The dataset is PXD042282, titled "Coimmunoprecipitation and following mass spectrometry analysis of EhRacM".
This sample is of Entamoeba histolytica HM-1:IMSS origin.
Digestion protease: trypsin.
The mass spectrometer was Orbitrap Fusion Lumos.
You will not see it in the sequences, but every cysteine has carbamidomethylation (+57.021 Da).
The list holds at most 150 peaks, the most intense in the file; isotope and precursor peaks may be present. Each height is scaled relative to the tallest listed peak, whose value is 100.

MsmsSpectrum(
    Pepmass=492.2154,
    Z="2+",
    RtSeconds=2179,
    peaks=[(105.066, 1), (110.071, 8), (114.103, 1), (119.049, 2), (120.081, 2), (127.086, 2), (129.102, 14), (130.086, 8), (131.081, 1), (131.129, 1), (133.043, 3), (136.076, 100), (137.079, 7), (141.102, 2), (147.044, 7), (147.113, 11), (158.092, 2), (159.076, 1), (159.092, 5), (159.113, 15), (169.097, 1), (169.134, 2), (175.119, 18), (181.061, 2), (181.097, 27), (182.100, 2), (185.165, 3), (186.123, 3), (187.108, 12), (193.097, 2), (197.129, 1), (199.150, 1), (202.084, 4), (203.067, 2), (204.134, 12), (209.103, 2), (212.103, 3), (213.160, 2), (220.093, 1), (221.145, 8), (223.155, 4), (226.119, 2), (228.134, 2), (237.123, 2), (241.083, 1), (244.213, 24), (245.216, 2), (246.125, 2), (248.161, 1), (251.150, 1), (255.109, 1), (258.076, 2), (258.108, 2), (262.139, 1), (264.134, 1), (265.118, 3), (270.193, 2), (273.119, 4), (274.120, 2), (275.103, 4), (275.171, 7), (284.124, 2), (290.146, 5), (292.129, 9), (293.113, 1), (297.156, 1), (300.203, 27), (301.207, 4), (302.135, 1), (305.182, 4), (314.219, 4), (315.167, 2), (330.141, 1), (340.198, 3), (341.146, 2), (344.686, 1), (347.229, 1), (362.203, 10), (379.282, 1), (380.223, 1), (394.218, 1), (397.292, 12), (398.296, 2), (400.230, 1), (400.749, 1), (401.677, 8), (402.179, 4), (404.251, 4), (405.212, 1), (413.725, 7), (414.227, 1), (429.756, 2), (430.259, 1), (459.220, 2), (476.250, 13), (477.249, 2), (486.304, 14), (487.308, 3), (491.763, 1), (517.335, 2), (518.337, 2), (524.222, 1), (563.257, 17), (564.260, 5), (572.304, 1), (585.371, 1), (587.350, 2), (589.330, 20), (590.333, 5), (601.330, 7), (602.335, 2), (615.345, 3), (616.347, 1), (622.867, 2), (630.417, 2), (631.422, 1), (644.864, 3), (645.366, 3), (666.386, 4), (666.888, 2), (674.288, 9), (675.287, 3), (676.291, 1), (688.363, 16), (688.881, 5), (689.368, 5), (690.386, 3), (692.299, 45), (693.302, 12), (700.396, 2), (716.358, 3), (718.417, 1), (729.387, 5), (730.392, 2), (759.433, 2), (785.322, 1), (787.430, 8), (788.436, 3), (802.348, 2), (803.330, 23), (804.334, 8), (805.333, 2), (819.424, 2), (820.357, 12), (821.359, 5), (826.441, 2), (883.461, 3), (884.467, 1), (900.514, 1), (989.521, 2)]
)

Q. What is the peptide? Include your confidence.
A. YQESWDR, 99%

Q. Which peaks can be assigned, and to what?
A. Y immonium 136.076, Y immonium M+1 137.079, y1-NH3 158.092, W immonium 159.092, y1 175.119, a2 264.134, y2-NH3 273.119, b2-NH3 275.103, y2 290.146, b2 292.129, y6-H2O++ 401.677, y6-H2O++ M+1 402.179, y4 563.257, y4 M+1 564.260, y5-H2O 674.288, y5-H2O M+1 675.287, y5-H2O M+2 676.291, y5 692.299, y5 M+1 693.302, y6-H2O 802.348, y6-NH3 803.330, y6-NH3 M+1 804.334, y6-NH3 M+2 805.333, y6 820.357, y6 M+1 821.359
Further peaks fit a co-eluting peptide: AHNNSASCILVGTK (3+), giving y1 147.113, b2 209.103, y2 248.161, y3 305.182, y4 404.251, y5 517.335, b5 524.222, y6 630.417